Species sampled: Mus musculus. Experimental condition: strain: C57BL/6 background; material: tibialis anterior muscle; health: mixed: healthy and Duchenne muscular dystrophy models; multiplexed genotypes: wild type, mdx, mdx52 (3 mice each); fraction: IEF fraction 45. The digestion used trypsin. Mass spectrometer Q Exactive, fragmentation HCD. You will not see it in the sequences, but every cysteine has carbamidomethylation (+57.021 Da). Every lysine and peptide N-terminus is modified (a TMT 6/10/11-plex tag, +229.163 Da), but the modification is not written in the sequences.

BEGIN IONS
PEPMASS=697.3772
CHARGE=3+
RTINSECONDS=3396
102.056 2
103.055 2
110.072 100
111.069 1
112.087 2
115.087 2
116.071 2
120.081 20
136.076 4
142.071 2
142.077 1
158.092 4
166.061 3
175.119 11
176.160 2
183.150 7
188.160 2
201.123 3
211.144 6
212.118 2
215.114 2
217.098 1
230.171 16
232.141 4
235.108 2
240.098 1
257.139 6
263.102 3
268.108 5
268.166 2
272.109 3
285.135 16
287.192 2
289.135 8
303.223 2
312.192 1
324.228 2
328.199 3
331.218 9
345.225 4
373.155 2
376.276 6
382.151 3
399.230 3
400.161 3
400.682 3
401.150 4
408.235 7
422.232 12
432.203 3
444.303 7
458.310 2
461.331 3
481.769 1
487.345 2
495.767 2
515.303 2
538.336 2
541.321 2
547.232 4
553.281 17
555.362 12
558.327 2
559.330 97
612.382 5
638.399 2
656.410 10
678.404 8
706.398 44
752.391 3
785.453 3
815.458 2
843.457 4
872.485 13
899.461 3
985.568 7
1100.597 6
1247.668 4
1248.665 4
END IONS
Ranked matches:
1. TLDFHFDISETPIIGR (firm)
PTMs: only the fixed ones
Explained intensity: 84%
Bonds covered: 15 of 15
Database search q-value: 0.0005
Source protein: Protein furry homolog (Fry, E9Q8I9)
Position in protein: 2335-2350
Species: Mus musculus
Precursor neutral mass: 2089.110 Da
Order not shown by the fragments: none
Assigned peaks: 175.119 (y1), 232.141 (y2), 345.225 (y3), 458.310 (y4), 555.362 (y5), 656.410 (y6), 785.453 (y7), 872.485 (y8), 985.568 (y9), 1100.597 (y10), 1247.668 (y11), 331.218 (b1), 444.303 (b2), 559.330 (b3), 706.398 (b4), 843.457 (b5), 422.232 (b5^2), 495.767 (b6^2), 553.281 (b7^2), 158.092 (y1-NH3), 215.114 (y2-NH3), 328.199 (y3-NH3), 538.336 (y5-NH3), 638.399 (y6-H2O), 541.321 (b3-H2O), 303.223 (a1), 678.404 (a4), 815.458 (a5), 183.150 (internal-PI-CO), 201.123 (internal-IS), 211.144 (internal-PI), 235.108 (internal-DF-CO), 257.139 (internal-FH-CO), 263.102 (internal-DF), 285.135 (internal-FH), 312.192 (internal-TPI), 324.228 (internal-PII), 400.161 (internal-DFH), 432.203 (internal-FHF), 547.232 (internal-DFHF), 102.056 (immonium E), 110.072 (immonium H), 112.087 (immonium R-NH3), 120.081 (immonium F), 230.171 (intact tag), 1248.665 (y11 13C)